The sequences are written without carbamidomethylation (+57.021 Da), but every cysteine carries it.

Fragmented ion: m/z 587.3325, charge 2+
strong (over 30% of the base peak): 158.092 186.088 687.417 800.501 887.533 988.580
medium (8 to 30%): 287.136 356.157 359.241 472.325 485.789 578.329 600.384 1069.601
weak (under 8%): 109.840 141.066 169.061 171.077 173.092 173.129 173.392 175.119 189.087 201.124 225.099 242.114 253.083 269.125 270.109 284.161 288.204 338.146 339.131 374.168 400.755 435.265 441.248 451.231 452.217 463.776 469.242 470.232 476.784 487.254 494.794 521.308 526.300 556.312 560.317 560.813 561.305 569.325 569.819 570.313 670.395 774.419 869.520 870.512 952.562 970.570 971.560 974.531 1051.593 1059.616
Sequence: NATSLSQLALR (99%)
PTMs: none | Intensity explained: 86% | Bonds covered: 10 of 10 | Neutral mass: 1172.650 Da
Annotated peaks: y9 988.580 | y8 887.533 | y6 687.417 | y7 800.501 | a2 158.092 | b2 186.088 | precursor-18(2+) 578.329 | y5 600.384 | y9-18(2+) 485.789 | b4-18 356.157 | y3 359.241 | y4 472.325 | b3 287.136 | y2 288.204 | y1 175.119 | b3-18 269.125 | b5-18 469.242 | y9-18 970.570 | y9(2+) 494.794 | b3-17 270.109 | int. SL-28 173.129 | y8-18 869.520 | y10-18(2+) 521.308 | int. TS-18 171.077 | b4 374.168 | int. SL 201.124 | y9-17 971.560 | y10 1059.616 | b2-17 169.061 | y6-17 670.395 | int. TS 189.087 | y7(2+) 400.755 | y8-17 870.512 | y8-18(2+) 435.265 | int. AT 173.092 | b5 487.254

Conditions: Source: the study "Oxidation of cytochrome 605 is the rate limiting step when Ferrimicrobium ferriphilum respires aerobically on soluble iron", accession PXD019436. Sample source (organism): Ferrimicrobium acidiphilum DSM 19497. The sample: run type: fraction series; strain: DSM 19497; material: cells; fraction: basic reverse phase fraction 10. The proteins were cleaved with trypsin. Recorded with HCD fragmentation (instrument: Orbitrap Fusion).